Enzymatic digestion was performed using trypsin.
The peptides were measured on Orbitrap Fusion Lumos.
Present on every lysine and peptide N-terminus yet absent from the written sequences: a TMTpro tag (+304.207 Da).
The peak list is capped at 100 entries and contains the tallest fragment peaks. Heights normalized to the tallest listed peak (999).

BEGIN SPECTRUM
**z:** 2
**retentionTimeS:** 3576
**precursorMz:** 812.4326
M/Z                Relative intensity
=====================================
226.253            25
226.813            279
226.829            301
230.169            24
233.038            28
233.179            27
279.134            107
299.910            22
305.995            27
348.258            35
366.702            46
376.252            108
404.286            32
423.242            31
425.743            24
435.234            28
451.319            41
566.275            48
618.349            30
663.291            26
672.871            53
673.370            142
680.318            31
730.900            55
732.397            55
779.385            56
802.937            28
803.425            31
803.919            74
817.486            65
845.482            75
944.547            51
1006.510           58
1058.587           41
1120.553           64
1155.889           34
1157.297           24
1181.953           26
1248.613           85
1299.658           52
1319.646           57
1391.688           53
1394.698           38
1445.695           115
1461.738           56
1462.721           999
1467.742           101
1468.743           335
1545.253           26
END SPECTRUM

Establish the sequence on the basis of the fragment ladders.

For the precursor at m/z 812.4326 in charge state 2+, the neutral mass is 1622.851 Da.

We read the y series from the C-terminus, starting from water plus a proton (19.018):
y2 279.134: +260.116 = tentatively L/I + M(+15.99), or P + Y, order unknown
y3 435.234: +156.100 = R
y4 566.275: +131.041 = M
y5 680.318: +114.043 = N
y6 779.385: +99.067 = V
y8 1006.510: +227.125 = tentatively A + R, or L/I + N, or Q + V, order unknown
y9 1120.553: +114.043 = N
y10 1248.613: +128.060 = Q
Last y ion to whole peptide (MH+): 375.24 = A with the terminal +304.21

With a proton (1.007) as the starting point, the b ladder from the N-terminus reads:
b1 376.252: +375.245 = A with the terminal +304.21
b3 618.349: +242.097 = tentatively N + Q, order unknown
b4 732.397: +114.048 = N
b5 845.482: +113.085 = L/I
b6 944.547: +99.065 = V
b7 1058.587: +114.040 = N

Result: AQNNLVNMR{260.116}, incomplete where a mass is shown. L is written for L/I.

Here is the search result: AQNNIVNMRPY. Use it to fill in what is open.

- PY: calculated 260.116, observed 260.116
Total: 1622.852 Da calculated, 1622.851 Da from the precursor.

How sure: 99%
Fragment matches: {"y2": 279.13, "y3": 435.23, "y4": 566.28, "y5": 680.32, "y6": 779.39, "y8": 1006.51, "y9": 1120.55, "y10": 1248.61, "b1": 376.25, "b3": 618.35, "b4": 732.40, "b5": 845.48, "b6": 944.55, "b7": 1058.59, "b9^2": 673.37, "y5-NH3": 663.29, "a1": 348.26, "a5": 817.49, "p-H2O^2": 803.43, "p-NH3^2": 803.92}